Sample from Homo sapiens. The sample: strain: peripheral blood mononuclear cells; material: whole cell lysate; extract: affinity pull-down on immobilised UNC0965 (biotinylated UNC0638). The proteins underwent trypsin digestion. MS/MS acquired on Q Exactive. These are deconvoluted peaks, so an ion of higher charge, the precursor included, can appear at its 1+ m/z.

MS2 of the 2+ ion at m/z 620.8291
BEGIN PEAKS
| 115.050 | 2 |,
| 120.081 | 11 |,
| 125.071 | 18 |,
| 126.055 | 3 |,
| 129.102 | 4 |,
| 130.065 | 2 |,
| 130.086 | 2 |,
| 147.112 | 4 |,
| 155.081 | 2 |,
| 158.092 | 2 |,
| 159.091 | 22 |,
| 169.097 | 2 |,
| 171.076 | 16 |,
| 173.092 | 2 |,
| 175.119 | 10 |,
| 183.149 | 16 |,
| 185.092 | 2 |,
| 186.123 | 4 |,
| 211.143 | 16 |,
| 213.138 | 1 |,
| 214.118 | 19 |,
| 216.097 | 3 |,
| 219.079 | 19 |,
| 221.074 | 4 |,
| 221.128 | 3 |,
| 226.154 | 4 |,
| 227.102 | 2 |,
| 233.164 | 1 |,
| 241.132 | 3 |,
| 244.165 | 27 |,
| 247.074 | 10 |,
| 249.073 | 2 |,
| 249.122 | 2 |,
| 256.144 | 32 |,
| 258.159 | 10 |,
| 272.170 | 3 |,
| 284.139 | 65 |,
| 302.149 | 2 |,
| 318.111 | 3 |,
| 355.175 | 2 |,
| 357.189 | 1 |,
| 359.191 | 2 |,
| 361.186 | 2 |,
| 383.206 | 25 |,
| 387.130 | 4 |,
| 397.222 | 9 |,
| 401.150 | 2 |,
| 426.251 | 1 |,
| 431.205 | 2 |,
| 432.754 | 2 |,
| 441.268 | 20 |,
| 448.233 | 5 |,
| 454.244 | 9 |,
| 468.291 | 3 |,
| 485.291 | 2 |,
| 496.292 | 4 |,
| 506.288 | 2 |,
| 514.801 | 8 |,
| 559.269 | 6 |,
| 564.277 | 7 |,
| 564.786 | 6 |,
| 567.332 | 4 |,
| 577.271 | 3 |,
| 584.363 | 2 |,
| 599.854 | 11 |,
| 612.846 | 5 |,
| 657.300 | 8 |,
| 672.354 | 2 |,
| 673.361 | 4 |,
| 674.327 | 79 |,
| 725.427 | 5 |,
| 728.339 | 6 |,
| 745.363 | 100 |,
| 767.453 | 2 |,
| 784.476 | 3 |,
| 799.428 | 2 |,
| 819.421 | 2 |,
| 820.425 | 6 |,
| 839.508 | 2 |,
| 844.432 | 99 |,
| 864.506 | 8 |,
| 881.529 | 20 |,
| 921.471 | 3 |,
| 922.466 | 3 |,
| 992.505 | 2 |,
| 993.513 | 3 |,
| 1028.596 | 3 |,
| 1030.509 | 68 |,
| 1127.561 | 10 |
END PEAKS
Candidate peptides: {"IPWVAPEC[+57.0215]LR": 0.99}
Modifications: carbamidomethylation on C8; Elemental formula: C57H89N15O14S; Mass error: +0.2 ppm; Intensity explained: 64%; Bond coverage: 8 of 9; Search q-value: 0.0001; Taxon: Homo sapiens; Neutral mass: 1239.644 Da; Order taken from the database: C8-L9
Ions assigned:
175.119 → y1
448.233 → y3
577.271 → y4
674.327 → y5
745.363 → y6
844.432 → y7
1030.509 → y8
1127.561 → y9
211.143 → b2
397.222 → b3
496.292 → b4
567.332 → b5
158.092 → y1-NH3
431.205 → y3-NH3
559.269 → y4-H2O
657.300 → y5-NH3
728.339 → y6-NH3
183.149 → a2
169.097 → AP internal
227.102 → PE internal
256.144 → PW-CO internal
284.139 → PW internal
357.189 → WVA internal
383.206 → PWV internal
387.130 → PEC[+57.0215] internal
454.244 → PWVA internal
159.091 → imm W